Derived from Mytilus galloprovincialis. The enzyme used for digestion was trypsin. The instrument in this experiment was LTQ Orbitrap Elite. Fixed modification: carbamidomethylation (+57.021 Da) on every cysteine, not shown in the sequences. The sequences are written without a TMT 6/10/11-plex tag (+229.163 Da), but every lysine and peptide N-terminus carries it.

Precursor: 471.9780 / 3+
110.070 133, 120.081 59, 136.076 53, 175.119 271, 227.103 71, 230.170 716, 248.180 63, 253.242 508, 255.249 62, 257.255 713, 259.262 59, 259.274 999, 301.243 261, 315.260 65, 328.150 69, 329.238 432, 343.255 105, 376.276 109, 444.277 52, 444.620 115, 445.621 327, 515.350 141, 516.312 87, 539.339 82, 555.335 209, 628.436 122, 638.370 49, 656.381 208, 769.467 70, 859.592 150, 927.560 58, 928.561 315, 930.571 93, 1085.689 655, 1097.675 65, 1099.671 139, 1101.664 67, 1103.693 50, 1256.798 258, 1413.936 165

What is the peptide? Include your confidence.
VPETLLKR
ID confidence: 0.99
Runners-up: none in contention

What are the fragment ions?
175.119 y1 | 859.592 y5 | 1085.689 y7 | 329.238 b1 | 555.335 b3 | 656.381 b4 | 769.467 b5 | 515.350 y2-17 | 628.436 y3-17 | 638.370 b4-18 | 301.243 a1 | 328.150 internal-PET | 230.170 cleaved tag

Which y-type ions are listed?
y1, y5 and y7.

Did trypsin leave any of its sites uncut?
The peptide has 1, after K7.

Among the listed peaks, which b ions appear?
b1, b3, b4 and b5.